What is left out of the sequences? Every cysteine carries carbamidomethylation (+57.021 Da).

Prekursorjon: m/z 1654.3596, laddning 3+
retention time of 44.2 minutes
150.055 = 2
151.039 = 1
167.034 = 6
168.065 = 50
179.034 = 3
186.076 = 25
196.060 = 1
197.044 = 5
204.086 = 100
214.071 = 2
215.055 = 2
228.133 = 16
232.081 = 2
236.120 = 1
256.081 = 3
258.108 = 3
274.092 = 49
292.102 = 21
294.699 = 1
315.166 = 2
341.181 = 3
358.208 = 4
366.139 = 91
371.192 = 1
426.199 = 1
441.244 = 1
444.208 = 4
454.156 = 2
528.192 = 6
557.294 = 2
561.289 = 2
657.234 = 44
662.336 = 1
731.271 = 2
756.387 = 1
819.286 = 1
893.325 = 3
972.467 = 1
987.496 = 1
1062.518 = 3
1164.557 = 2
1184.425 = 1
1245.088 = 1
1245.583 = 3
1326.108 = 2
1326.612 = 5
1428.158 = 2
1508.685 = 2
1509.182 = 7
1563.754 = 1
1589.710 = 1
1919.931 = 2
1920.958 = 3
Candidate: unassigned

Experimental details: Conditions of this sample: material: serum. Protease: trypsin. The fragments were produced by HCD.